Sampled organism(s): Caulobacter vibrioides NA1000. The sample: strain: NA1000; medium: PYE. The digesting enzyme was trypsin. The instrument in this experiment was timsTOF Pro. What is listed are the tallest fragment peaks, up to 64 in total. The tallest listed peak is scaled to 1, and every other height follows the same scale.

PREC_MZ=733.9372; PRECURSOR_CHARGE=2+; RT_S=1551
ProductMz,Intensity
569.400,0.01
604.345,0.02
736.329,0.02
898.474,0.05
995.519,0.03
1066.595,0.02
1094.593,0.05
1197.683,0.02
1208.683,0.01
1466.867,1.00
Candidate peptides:
#1 LRPATTSGNPVLLK	fairly confident
Molecular formula: C65H115N19O19
Monoisotopic mass: 1465.8617 Da
Error: -1.2 ppm
Backbone bonds with an ion: 5 of 13
From protein: Protease II PtrB (ptrB, A0A0H3C724)
Precursor neutral mass: 1465.860 Da
Assigned peaks: y5 569.40; y12 1197.68; b9 898.47; b10 995.52; b11 1094.59; b12²⁺ 604.35; a11 1066.60; p 1466.87